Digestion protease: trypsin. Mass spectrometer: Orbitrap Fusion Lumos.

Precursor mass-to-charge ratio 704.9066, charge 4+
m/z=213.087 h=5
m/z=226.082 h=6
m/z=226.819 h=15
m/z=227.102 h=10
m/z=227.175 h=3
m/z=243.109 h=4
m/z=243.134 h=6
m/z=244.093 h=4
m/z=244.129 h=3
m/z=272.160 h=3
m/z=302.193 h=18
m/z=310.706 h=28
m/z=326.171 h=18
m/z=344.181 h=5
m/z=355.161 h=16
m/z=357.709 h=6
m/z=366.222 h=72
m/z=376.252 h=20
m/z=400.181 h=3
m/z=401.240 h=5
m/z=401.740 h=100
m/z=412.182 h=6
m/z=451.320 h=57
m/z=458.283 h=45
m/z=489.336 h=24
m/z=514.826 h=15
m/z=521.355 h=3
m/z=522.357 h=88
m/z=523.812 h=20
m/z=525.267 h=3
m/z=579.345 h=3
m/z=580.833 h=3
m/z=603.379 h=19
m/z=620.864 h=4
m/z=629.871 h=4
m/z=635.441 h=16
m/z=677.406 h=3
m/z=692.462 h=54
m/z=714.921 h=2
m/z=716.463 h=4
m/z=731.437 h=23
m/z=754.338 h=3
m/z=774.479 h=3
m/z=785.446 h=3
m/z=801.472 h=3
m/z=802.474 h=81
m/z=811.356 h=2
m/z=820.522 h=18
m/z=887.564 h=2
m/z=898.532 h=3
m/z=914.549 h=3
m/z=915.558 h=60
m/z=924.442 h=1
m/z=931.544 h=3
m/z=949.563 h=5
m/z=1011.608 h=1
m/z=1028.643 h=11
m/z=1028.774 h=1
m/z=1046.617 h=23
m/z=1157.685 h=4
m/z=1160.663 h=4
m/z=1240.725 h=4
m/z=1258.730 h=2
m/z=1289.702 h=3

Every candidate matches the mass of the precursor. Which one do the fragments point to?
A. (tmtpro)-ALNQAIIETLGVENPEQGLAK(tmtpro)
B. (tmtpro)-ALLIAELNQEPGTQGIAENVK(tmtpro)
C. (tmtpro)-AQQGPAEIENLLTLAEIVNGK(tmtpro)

Candidate A: (tmtpro)-ALNQAIIETLGVENPEQGLAK(tmtpro). How many b and y ions match? 20 for A, 3 for B and 2 for C.

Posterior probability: 99%
Peaks accounted for:
522.357,y2
802.474,b5
915.558,b6
451.320,y1
692.462,y4
489.336,b2
731.437,b4
1046.617,y7
376.252,b1
523.812,y7²⁺
603.379,b3
326.171,int. IET-H2O
820.522,y5
355.161,int. PEQ
635.441,y3
1028.643,b7
227.102,int. PE
412.182,int. PEQG
226.082,int. EN-H2O
243.134,int. IE
949.563,y6
344.181,int. IET
243.109,int. NQ
1160.663,y8
1157.685,b8
244.093,int. EN
1240.725,b9-H2O
774.479,a5
785.446,b5-NH3
400.181,int. GVEN
525.267,int. PEQGL
898.532,b6-NH3
272.160,int. TLG
580.833,y8²⁺
227.175,int. II
1289.702,y9
887.564,a6
1258.730,b9
1011.608,b7-NH3